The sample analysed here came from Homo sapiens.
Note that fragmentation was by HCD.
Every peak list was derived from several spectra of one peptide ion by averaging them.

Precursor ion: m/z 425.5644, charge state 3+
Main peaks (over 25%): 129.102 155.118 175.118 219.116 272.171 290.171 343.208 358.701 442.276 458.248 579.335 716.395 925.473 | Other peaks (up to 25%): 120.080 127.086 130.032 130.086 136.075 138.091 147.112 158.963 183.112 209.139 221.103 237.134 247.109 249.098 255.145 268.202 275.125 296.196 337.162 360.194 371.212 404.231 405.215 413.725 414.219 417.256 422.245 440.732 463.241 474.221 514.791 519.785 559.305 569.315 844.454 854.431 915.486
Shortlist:
1) M(ox)VIAQHHVAPR (99%)
Modified residues: oxidation on M1 | Chemical formula: C55H91N19O14S | Intensity explained: 70% | Bond coverage: 9 of 10 | Order taken from the database: M1-V2
Assigned peaks: 175.118 -> y1; 183.112 -> b2-CH4SO; 209.139 -> internal HV-CO; 219.116 -> a2; 237.134 -> internal HV; 247.109 -> b2; 255.145 -> y2-NH3; 272.171 -> y2; 275.125 -> internal HH; 290.171 -> y5++; 296.196 -> b3-CH4SO; 337.162 -> internal AQH; 343.208 -> y3; 358.701 -> y6++; 360.194 -> b3; 404.231 -> parent-CH4SO+++; 414.219 -> y7-NH3++; 442.276 -> y4; 458.248 -> y8++; 474.221 -> internal AQHH; 514.791 -> y9++; 579.335 -> y5; 716.395 -> y6; 844.454 -> y7; 915.486 -> y8